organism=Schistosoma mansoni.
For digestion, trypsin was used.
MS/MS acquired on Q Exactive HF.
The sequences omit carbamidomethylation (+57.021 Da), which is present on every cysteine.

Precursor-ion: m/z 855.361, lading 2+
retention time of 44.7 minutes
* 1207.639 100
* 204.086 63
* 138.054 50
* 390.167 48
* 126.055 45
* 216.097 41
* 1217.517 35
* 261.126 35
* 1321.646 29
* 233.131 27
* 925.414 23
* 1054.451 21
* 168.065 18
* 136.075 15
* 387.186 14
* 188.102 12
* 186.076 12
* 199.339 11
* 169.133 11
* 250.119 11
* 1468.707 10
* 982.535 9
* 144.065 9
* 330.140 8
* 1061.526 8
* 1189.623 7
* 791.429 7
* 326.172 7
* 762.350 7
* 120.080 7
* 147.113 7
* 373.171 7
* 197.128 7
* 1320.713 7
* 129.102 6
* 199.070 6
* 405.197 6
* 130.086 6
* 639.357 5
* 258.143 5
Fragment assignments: y1 +K 147.113; y3 +EE 405.197; y6 +DEI 762.350; y7 +Y 925.414; y8 +E 1054.451; y9 +Y 1217.517; b2 +NT 216.097; b3 +N 330.140; y1-H2O 129.102; y1-NH3 130.086; y2-H2O 258.143; y3-H2O 387.186; b2-NH3 199.070; a2 188.102; imm(Y) 136.075
Candidates, best first:
1. NTNYYEYDEIEEK | firm
Mods: none
Theoretical neutral mass: 1708.7104 Da
Cleavages seen: 8 of 12
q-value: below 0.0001
Species: Schistosoma mansoni
Observed mass: 1708.707 Da
Stretches of unproven order: N1-T2, D8-I10